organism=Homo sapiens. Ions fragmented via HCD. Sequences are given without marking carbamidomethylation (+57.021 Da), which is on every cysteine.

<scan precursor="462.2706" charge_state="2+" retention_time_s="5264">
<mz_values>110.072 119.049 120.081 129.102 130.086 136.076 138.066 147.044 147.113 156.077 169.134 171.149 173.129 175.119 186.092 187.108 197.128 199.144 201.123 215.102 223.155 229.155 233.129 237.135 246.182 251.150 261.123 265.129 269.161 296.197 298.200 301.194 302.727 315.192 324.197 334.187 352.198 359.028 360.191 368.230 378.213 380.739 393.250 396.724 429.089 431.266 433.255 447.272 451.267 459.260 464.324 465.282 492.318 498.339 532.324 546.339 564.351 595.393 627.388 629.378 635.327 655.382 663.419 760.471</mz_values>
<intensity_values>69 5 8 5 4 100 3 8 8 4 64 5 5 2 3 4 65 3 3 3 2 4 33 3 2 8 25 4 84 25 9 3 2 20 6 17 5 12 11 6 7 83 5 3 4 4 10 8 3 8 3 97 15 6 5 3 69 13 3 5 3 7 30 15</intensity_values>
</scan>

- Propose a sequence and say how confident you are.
  YPVVPVHL
Estimated confidence: 99%
Other possibilities: none close

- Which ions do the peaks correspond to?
  269.16 is y2+, 368.23 is y3+, 465.28 is y4+, 564.35 is y5+, 663.42 is y6+, 760.47 is y7+, 380.74 is y7++, 261.12 is b2+, 360.19 is b3+, 459.26 is b4+, 655.38 is b6+, 396.72 is b7++, 251.15 is y2-H2O+, 447.27 is y4-H2O+, 233.13 is a2+, 431.27 is a4+, 627.39 is a6+, 169.13 is int(PV-CO), 171.15 is int(VV-CO), 197.13 is int(PV), 199.14 is int(VV), 237.14 is int(VH), 296.20 is int(PVV), 334.19 is int(PVH), 393.25 is int(PVVP), 433.26 is int(VPVH), 492.32 is int(PVVPV), 629.38 is int(PVVPVH), 110.07 is immonium H, 136.08 is immonium Y

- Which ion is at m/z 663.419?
  Peak at m/z 663.419, assigned y6+: the last 6 residues (VVPVHL), charge 1+.

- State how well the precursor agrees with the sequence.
  By calculation the m/z is 462.2711, which means an error of -1.1 ppm.

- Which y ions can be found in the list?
  y2, y3, y4, y5, y6 and y7.